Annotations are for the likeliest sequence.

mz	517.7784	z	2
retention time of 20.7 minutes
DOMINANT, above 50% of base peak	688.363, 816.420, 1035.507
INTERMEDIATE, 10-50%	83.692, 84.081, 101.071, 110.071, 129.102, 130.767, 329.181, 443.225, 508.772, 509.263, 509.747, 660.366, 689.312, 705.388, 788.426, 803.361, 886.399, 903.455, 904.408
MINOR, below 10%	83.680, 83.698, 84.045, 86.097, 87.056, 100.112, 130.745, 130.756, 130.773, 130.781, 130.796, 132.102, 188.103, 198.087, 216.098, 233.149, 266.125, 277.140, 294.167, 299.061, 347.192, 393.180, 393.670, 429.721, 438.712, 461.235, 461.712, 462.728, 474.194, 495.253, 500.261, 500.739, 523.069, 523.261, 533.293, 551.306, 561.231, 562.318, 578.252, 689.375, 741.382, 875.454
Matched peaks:
b7 816.42
b6 688.36
b8 903.46
a6 660.37
prec-NH3++ 509.26
b8-H2O++ 443.23
a7 788.43
immonium Q 101.07
prec-H2O++ 508.77
y3-H2O 329.18
immonium H 110.07
immonium L/I 86.10
y1 132.10
b2 294.17
immonium Q-NH3 84.05
b2-NH3 277.14
y7 741.38
a8 875.45
b5-H2O 533.29
b5 551.31
y3 347.19
Proposed sequence: HRVGTHQSL [almost certain, 98%]
Modified residues: none | Elemental formula: C43H71N17O13 | Error: +0.5 ppm | Intensity explained: 48%
Likely interfering peptide: SRDDSKNTL [z=2] - y2 233.15, b4 474.19, y5 562.32, b7 803.36, b8 904.41

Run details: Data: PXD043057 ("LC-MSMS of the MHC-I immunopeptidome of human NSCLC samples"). Organism of origin: Homo sapiens. Sample conditions: material: lung tumor tissue; clinical group: non-small cell lung carcinoma; extract: MHC class I immunoprecipitation (W6/32), eluted peptides. Peptides analyzed as is, no protease digest. Instrument of acquisition: orbitrap.